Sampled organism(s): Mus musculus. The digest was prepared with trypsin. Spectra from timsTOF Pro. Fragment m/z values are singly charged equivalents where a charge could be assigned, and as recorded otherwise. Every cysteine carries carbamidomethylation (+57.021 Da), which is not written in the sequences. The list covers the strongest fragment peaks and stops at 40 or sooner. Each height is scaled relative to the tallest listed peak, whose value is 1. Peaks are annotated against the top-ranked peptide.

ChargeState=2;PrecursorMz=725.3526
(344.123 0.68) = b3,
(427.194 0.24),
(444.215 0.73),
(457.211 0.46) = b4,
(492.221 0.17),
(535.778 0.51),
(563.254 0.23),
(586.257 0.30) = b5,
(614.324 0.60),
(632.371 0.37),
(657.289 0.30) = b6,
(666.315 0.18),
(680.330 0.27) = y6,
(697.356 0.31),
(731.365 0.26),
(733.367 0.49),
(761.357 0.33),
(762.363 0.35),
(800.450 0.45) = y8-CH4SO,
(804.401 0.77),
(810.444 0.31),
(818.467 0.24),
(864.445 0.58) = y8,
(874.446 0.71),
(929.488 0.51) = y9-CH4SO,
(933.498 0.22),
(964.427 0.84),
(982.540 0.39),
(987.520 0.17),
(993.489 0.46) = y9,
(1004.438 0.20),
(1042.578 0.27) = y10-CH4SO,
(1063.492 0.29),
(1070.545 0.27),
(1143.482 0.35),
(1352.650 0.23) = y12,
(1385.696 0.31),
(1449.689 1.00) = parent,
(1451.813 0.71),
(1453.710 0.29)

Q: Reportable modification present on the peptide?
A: Yes, this peptide has oxidation on M12.

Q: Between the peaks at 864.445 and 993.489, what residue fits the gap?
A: The gap is 129.044, which matches glutamate (E), residue mass 129.043.

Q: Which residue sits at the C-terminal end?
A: That is lysine (K).

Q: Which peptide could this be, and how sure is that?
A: PMDIEAIEASVM(ox)K
Confidence: 99%

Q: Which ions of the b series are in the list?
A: b3, b4, b5 and b6.

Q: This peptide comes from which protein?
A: Pyruvate dehydrogenase E1 component subunit beta, mitochondrial (Pdhb, Q9D051), residues 273 to 285.

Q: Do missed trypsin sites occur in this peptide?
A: No site was missed.